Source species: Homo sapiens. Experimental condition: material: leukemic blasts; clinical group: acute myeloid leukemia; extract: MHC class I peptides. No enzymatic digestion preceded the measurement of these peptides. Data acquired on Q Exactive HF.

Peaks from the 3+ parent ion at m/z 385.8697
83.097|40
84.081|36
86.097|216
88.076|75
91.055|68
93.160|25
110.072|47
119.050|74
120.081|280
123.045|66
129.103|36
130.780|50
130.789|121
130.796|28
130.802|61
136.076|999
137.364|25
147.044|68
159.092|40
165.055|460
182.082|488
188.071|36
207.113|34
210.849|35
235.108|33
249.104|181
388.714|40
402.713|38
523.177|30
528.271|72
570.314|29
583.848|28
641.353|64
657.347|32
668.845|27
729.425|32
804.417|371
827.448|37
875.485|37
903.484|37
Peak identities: y1 +Y at 182.082 | b2 +FS at 235.108 | b4 +HR at 528.271 | b5 +I at 641.353 | b6 +Y at 804.417 | b6++ at 402.713 | b7 +V at 903.484 | a2 at 207.113 | a7 at 875.485 | int HRIY at 570.314 | imm(L/I) at 86.097 | imm(H) at 110.072 | imm(F) at 120.081 | imm(Y) at 136.076
First choice: FSHRIYVAY, 99%
Mods: none
Elemental formula: C56H78N14O13
Intensity explained: 61%
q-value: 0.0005
Source protein: Dolichyl-diphosphooligosaccharide--protein glycosyltransferase subunit STT3A (STT3A, P46977)
Stretches of unproven order: F1-S2, H3-R4